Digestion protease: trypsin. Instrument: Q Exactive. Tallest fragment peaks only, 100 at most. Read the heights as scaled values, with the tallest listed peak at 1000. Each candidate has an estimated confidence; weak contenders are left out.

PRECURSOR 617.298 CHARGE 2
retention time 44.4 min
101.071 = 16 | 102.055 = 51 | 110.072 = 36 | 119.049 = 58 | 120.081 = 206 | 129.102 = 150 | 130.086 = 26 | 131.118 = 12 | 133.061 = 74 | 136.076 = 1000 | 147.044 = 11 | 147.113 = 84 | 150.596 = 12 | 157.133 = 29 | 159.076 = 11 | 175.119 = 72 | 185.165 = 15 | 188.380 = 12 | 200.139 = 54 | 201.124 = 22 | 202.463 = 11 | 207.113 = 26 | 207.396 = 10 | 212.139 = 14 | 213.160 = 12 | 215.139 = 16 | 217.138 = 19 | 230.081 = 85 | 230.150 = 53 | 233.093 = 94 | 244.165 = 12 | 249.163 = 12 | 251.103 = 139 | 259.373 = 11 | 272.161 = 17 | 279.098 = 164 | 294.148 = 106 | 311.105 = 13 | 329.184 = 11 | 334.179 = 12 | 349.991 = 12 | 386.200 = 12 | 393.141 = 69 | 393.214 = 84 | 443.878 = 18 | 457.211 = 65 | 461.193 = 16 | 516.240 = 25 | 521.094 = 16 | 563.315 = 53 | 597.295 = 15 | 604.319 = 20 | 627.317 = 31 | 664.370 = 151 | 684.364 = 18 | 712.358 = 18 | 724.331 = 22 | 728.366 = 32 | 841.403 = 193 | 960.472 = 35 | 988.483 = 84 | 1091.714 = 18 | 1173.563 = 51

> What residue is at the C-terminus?
K, lysine.

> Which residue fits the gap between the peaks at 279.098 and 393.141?
Gap: 114.043 | Match: asparagine (N) | Residue mass: 114.043

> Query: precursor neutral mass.
Take the m/z, subtract 1.00728, multiply what remains by 2, and you get 1232.581 Da.

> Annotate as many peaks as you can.
147.113 [y1], 294.148 [y2], 457.211 [y3], 627.317 [y5], 728.366 [y6], 279.098 [b2], 393.141 [b3], 129.102 [y1-H2O], 130.086 [y1-NH3], 230.150 [y2-CH4SO], 664.370 [y6-CH4SO], 251.103 [a2], 159.076 [internal-TG], 215.139 [internal-LT], 272.161 [internal-LTG], 311.105 [internal-YM(ox)], 329.184 [internal-NLT], 334.179 [internal-GLY], 136.076 [imm(Y)]

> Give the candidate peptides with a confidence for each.
YDNLTGLYM(ox)K (0.99)
Probable second peptide in the scan: ERTEPVEFIN, 2+, precursor 617.31. Ions: 133.061 [y1], 393.214 [y3], 516.240 [b4], 712.358 [b6], 841.403 [b7]